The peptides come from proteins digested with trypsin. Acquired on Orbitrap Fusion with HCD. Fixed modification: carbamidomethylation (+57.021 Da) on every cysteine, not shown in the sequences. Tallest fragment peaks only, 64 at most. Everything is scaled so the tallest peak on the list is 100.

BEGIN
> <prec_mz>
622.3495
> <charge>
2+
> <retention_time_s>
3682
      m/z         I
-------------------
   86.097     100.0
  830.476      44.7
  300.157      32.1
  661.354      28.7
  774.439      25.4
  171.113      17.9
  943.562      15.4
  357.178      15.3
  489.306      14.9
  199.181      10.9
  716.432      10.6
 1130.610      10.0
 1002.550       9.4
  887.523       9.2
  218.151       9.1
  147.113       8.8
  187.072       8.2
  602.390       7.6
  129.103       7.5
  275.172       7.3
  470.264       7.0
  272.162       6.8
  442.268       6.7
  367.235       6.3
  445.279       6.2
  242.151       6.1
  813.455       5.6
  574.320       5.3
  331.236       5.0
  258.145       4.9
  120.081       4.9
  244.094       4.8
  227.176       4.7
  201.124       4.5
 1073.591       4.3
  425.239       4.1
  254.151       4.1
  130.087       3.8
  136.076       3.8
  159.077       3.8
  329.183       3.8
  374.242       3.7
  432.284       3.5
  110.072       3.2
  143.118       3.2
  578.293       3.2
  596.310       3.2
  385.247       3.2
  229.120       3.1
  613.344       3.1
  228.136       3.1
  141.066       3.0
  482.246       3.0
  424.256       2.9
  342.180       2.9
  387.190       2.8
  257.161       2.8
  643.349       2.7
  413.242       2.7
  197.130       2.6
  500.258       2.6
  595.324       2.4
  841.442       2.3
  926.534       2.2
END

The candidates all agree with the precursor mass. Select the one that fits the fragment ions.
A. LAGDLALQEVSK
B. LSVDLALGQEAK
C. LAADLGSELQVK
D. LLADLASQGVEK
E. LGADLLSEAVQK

Answer: E
The counts of b and y ions that match are 8 for A, 4 for B, 3 for C, 4 for D and 15 for E.

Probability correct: 99%
Ion assignments: 86.097 -> imm. L/I, 129.103 -> y1-H2O, 130.087 -> y1-NH3, 143.118 -> a2, 147.113 -> y1, 159.077 -> int AD-CO, 171.113 -> b2, 187.072 -> int AD, 199.181 -> int LL-CO, 201.124 -> int LS, 227.176 -> int LL, 228.136 -> int VQ, 229.120 -> int DL, 242.151 -> b3, 244.094 -> int GAD, 257.161 -> y2-H2O, 258.145 -> y2-NH3, 275.172 -> y2, 300.157 -> int ADL, 329.183 -> a4, 357.178 -> b4, 374.242 -> y3, 387.190 -> int SEAV, 413.242 -> int ADLL, 442.268 -> a5, 445.279 -> y4, 470.264 -> b5, 574.320 -> y5, 613.344 -> precursor-H2O^2+, 643.349 -> y6-H2O, 661.354 -> y6, 774.439 -> y7, 887.523 -> y8, 1002.550 -> y9, 1073.591 -> y10, 1130.610 -> y11